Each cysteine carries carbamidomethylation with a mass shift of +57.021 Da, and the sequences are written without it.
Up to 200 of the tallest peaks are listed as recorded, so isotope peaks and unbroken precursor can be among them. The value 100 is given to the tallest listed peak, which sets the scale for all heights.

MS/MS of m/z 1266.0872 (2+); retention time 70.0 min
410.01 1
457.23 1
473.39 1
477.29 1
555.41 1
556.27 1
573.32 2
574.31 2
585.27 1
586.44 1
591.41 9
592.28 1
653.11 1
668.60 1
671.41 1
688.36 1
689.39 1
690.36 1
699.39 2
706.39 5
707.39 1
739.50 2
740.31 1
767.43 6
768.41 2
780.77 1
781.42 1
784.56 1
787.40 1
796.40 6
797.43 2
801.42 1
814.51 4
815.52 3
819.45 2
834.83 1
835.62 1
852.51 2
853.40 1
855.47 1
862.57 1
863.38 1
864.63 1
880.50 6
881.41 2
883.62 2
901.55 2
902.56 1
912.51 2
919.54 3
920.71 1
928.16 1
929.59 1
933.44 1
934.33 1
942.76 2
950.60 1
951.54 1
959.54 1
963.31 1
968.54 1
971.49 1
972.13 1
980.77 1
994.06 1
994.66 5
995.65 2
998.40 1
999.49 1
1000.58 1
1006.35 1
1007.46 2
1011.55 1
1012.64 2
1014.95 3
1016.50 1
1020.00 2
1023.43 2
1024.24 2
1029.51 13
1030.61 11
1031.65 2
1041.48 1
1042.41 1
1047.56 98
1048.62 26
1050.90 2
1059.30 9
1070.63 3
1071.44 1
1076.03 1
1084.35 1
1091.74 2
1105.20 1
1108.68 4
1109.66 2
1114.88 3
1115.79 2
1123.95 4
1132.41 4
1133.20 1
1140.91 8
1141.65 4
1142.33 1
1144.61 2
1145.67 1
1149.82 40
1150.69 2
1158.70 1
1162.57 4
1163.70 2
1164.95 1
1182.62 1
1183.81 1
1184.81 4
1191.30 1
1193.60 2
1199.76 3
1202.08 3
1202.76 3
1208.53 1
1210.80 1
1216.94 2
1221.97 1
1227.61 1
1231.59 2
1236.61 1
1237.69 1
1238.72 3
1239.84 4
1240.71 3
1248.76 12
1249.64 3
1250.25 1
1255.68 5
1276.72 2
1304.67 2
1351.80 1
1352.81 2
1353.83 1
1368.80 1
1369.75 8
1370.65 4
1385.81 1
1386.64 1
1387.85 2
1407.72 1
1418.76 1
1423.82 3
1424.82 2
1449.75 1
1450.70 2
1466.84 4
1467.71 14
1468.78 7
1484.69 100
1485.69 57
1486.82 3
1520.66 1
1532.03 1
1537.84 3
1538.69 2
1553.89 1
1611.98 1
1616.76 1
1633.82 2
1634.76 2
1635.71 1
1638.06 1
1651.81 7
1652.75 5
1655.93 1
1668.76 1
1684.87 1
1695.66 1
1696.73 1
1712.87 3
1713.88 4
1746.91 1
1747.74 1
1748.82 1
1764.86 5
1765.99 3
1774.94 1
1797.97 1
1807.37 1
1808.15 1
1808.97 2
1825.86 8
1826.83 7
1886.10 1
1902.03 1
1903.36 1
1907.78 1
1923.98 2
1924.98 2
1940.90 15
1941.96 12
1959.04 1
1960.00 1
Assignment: VWEASGHLNNFNDPMIDNKDSK
Confidence: confident, 99%
Runners-up: nothing close
Elemental formula: C109H163N31O37S; Calculated mass: 2530.1547 Da; Bond coverage: 12 of 21; Protein match: Glycine--tRNA ligase (glyQS, A6QHA8)
Peak annotations:
| m/z | ion |
|---|---|
| 591.41 | y5 |
| 706.39 | y6 |
| 819.45 | y7 |
| 1047.56 | y9 |
| 1162.57 | y10 |
| 1423.82 | y12 |
| 1537.84 | y13 |
| 1651.81 | y14 |
| 1764.86 | y15 |
| 1059.30 | y19^2 |
| 767.43 | b7 |
| 880.50 | b8 |
| 994.66 | b9 |
| 1108.68 | b10 |
| 1255.68 | b11 |
| 1369.75 | b12 |
| 1484.69 | b13 |
| 1712.87 | b15 |
| 1825.86 | b16 |
| 1940.90 | b17 |
| 1149.82 | b20^2 |
| 1029.51 | y9-18 |
| 1238.72 | b11-17 |
| 1466.84 | b13-18 |
| 1467.71 | b13-17 |
| 1923.98 | b17-17 |
| 852.51 | a8 |
| 592.28 | y5 iso1 |
| 707.39 | y6 iso1 |
| 768.41 | b7 iso1 |
| 881.41 | b8 iso1 |
| 995.65 | b9 iso1 |
| 1048.62 | y9 iso1 |
| 1109.66 | b10 iso1 |
| 1163.70 | y10 iso1 |
| 1370.65 | b12 iso1 |
| 1424.82 | y12 iso1 |
| 1468.78 | b13-17 iso1 |
| 1485.69 | b13 iso1 |
| 1538.69 | y13 iso1 |
| 1652.75 | y14 iso1 |
| 1713.88 | b15 iso1 |
| 1765.99 | y15 iso1 |
| 1826.83 | b16 iso1 |
| 1924.98 | b17-17 iso1 |

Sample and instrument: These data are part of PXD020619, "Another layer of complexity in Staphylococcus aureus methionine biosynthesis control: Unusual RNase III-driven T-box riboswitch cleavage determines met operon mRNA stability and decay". The sample was taken from Staphylococcus aureus subsp. aureus str. Newman. Experimental condition: strain: Newman; material: cells; medium: chemically defined medium without methionine; treatment: methionine addition after methionine deprivation; dose: 10 mM methionine; time: 240 min after methionine addition; method: Orbitrap Elite, label-free. For digestion, trypsin was used. Dissociation method: CID. The fragment scans are low resolution (about ±0.5 m/z).